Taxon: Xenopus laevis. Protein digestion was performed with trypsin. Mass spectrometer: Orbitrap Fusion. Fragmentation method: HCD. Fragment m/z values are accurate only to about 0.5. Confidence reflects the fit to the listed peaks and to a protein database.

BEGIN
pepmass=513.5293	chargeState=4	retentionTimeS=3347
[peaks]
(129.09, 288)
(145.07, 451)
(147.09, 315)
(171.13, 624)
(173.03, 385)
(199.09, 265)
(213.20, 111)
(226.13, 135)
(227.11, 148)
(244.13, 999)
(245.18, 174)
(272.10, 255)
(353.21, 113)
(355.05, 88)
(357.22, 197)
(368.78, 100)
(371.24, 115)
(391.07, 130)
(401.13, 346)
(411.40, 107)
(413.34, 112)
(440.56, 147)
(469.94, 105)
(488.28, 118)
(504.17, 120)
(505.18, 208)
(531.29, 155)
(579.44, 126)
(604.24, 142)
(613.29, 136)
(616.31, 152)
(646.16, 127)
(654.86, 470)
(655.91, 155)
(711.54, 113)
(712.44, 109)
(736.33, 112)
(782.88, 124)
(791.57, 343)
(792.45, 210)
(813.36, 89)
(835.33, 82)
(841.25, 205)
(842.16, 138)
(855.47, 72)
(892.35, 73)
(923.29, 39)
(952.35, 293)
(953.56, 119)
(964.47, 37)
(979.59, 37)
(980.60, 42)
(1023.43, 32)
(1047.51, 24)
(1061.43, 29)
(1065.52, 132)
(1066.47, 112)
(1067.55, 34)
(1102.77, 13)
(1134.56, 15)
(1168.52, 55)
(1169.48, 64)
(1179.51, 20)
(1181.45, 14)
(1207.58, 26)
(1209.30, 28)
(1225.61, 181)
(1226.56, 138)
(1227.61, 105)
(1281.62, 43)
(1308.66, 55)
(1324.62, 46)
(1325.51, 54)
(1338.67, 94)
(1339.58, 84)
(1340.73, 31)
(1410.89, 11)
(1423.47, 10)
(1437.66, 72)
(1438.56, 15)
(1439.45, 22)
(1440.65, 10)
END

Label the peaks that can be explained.
y1	147.09
y2	244.13
y3	357.22
y10	1207.58
y10^2	604.24
y11	1308.66
y11^2	654.86
y12^2	711.54
y14^2	791.57
y15^2	841.25
b2	173.03
b3	272.10
b4	371.24
y1-H2O	129.09
y2-H2O	226.13
y2-NH3	227.11
b4-H2O	353.21
a2	145.07

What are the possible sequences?
* TAVVVGCITDDVRIHDIPK (confidence 0.99)